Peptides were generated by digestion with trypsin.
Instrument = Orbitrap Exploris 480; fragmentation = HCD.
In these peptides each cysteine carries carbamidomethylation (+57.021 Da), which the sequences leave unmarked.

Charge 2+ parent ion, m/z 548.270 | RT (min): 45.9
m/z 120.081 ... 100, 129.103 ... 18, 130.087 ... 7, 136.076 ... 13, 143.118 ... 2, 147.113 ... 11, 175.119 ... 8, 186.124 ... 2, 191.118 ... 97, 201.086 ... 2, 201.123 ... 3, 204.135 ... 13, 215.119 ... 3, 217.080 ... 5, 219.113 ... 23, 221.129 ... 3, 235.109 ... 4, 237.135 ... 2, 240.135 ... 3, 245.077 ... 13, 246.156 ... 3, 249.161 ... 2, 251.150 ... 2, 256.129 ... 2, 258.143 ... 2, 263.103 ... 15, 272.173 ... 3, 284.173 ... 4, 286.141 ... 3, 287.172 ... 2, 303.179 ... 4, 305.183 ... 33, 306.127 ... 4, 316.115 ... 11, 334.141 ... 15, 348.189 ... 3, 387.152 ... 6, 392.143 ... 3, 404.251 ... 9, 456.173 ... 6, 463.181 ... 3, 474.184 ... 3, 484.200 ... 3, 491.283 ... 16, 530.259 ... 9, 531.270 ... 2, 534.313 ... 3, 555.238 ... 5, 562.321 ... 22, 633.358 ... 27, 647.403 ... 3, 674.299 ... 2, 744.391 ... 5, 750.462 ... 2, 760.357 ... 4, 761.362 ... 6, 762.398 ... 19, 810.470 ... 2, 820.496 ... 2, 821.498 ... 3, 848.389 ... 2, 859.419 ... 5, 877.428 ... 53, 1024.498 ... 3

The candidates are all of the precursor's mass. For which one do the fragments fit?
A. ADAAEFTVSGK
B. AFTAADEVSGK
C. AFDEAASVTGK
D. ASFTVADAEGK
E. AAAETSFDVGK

Option C. Totals of matched b and y ions: 4 for A, 5 for B, 13 for C, 3 for D and 3 for E.

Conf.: 0.99
Assignments: F immonium = 120.08 | y1-H2O = 129.10 | y1-NH3 = 130.09 | y1 = 147.11 | y2-H2O = 186.12 | a2 = 191.12 | int. EA = 201.09 | int. VT = 201.12 | y2 = 204.14 | b2 = 219.11 | int. FD-CO = 235.11 | int. ASV-H2O = 240.14 | int. DE = 245.08 | int. ASV = 258.14 | int. FD = 263.10 | y3-H2O = 287.17 | y3 = 305.18 | int. DEA = 316.12 | b3 = 334.14 | int. DEAA = 387.15 | int. FDE = 392.14 | y4 = 404.25 | b4 = 463.18 | y5 = 491.28 | y6 = 562.32 | y7 = 633.36 | y8-H2O = 744.39 | y8 = 762.40 | y9-H2O = 859.42 | y9 = 877.43 | y10 = 1024.50